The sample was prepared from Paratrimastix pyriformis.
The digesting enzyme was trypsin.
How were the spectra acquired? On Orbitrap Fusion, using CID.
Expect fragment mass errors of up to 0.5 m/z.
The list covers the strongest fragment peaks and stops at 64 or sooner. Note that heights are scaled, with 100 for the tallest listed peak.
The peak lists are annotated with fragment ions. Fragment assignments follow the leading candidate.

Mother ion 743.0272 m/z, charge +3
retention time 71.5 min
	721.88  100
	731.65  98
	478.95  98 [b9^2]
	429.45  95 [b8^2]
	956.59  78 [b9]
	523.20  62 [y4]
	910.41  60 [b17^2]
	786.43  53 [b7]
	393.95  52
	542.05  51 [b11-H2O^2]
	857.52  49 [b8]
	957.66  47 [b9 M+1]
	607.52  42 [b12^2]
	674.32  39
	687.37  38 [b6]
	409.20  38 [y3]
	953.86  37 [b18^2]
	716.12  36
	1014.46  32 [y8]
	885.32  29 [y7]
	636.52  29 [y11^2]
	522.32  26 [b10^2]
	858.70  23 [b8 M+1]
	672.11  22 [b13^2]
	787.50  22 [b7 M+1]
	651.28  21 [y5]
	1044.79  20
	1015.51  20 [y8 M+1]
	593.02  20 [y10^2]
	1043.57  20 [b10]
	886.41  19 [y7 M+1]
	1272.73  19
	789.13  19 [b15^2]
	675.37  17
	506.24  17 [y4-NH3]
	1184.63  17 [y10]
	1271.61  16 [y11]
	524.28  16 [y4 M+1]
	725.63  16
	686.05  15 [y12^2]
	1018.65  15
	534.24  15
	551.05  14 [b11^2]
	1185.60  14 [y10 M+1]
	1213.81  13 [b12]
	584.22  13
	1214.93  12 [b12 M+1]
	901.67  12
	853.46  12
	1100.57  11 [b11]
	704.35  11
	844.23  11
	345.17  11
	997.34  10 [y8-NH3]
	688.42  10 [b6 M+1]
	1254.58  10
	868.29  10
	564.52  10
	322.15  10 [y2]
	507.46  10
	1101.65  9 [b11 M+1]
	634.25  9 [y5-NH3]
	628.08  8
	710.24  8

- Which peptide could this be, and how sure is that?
  1) [TMT6plex]-ASNAGGVAVSGLEM[Oxidation]SQNSM[Oxidation]R - 0.99

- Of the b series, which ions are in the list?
  b6, b7, b8, b9, b10, b11, b12, b13, b15, b17 and b18.

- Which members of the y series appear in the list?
  y2, y3, y4, y5, y7, y8, y10, y11 and y12.